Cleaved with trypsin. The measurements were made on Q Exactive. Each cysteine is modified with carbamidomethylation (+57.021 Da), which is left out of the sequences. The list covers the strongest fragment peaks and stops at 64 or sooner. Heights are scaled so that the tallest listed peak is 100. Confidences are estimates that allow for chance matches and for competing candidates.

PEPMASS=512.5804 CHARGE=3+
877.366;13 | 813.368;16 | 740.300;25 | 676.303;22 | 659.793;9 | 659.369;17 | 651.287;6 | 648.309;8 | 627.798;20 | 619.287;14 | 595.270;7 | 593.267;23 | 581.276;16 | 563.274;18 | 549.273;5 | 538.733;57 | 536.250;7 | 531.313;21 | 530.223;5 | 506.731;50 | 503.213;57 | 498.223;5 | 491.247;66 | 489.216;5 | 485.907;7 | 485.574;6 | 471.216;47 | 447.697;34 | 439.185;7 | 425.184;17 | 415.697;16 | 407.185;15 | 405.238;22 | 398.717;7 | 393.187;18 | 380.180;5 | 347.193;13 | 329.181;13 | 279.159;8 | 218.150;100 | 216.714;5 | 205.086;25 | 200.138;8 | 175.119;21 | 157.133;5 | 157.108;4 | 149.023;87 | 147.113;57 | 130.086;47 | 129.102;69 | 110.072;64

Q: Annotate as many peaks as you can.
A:
  147.113 y1 +K
  218.150 y2 +A
  347.193 y3 +E
  531.313 y5 +AI
  659.369 y6 +Q
  398.717 y7++ +H
  536.250 b4
  593.267 b5 +G
  740.300 b6 +M[+15.9949]
  877.366 b7 +H
  439.185 b7++
  503.213 b8++ +Q
  538.733 b9++ +A
  595.270 b10++ +I
  659.793 b11++ +E
  129.102 y1-H2O
  130.086 y1-NH3
  200.138 y2-H2O
  329.181 y3-H2O
  676.303 b6-CH4SO
  813.368 b7-CH4SO
  530.223 b9-NH3++
  651.287 b11-NH3++
  491.247 p-CH4SO+++
  110.072 imm H

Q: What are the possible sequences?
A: RYSEGM[+15.9949]HQAIEAK, confident

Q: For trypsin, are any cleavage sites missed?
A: Missed after R1; count 1.

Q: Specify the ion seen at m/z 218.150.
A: m/z 218.150 represents y2, namely the last 2 residues (AK), charge 1+.

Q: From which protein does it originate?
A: Protein translocase subunit SecA (secA, Q0RR55), residues 328 to 340.

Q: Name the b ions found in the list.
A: b4, b5, b6, b7, b8, b9, b10 and b11.